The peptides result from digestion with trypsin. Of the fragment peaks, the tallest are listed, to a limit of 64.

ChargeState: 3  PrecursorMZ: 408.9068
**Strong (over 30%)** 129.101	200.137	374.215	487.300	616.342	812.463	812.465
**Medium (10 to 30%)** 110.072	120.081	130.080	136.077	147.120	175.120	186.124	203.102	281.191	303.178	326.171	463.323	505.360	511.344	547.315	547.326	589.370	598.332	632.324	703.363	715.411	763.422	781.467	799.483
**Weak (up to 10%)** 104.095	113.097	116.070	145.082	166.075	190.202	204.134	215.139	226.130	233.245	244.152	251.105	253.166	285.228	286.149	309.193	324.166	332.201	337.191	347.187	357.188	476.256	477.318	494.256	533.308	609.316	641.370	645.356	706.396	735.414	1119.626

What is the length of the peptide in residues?
The peptide has 11 residues.

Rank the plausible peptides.
NLGKPVELAQR
P(correct): 0.99

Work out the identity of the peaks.
175.120 y1; 303.178 y2; 374.215 y3; 487.300 y4; 244.152 y4^2; 616.342 y5; 715.411 y6; 812.463 y7; 286.149 y2-NH3; 357.188 y3-NH3; 598.332 y5-H2O; 547.326 y10-NH3^2; 200.137 a2; 326.171 int PVE

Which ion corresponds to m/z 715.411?
Assignment for m/z 715.411: y6, i.e. the last 6 residues (VELAQR), charge 1+.